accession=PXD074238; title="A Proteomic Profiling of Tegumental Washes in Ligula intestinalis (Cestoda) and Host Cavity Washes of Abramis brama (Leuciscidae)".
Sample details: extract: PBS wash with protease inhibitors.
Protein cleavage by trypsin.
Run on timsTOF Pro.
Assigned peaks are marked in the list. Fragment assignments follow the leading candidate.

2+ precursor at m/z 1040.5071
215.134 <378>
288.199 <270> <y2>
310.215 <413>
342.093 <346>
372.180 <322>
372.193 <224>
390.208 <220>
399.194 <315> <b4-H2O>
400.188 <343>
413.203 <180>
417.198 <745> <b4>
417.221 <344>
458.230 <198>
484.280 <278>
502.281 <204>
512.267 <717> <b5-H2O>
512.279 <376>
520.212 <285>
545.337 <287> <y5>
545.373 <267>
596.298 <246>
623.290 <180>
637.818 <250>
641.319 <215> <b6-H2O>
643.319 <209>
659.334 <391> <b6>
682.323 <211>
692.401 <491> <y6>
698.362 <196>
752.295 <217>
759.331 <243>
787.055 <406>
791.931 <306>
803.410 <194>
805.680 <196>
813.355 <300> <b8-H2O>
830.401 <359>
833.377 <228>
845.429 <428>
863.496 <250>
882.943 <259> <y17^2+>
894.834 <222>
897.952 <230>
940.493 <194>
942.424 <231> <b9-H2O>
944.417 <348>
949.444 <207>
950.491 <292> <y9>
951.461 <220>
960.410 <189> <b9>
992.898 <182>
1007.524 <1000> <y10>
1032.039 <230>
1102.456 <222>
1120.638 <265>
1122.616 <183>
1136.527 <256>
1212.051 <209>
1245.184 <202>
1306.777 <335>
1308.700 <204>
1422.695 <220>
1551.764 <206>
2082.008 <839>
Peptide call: SDLTLEDGELGSGNFGTVLR, high, 90%
Modified residues: none
Formula: C88H142N24O34
Mass error: -5.9 ppm
Explained intensity: 30%
Bond coverage: 9 of 19
Measured neutral mass: 2079.000 Da